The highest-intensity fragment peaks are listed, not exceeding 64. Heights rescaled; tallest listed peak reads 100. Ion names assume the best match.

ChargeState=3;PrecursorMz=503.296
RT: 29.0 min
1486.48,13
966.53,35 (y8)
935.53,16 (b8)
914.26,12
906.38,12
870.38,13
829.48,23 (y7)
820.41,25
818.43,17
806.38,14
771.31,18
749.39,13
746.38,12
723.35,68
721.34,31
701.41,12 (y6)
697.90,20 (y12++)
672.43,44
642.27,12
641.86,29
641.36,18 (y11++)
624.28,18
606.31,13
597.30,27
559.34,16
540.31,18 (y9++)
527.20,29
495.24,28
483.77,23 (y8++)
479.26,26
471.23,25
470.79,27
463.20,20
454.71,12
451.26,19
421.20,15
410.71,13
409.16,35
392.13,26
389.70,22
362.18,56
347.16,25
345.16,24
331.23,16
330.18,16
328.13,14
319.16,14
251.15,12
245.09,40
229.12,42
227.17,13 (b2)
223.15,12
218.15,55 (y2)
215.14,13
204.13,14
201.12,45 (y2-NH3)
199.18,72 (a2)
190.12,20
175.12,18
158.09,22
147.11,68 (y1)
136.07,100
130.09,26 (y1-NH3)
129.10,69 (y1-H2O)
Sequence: ILTTIHQQILEAK
ID confidence: confident
Competing matches: n/a
Formula: C68H118N18O20; From protein: Geranylgeranylglyceryl phosphate synthase (Fjoh_1584, A5FJK8); Location: 5-17; Species: Flavobacterium johnsoniae; Order not fixed by the main ion series: I9-E11

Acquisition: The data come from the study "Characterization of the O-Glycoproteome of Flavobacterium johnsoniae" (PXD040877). Source organism: Flavobacterium johnsoniae UW101. Conditions of this sample: strain: UW101; material: soluble fraction; extract: SDS-PAGE gel bands, trypsin digest. The digesting enzyme was trypsin. Data acquired on Orbitrap Fusion Lumos.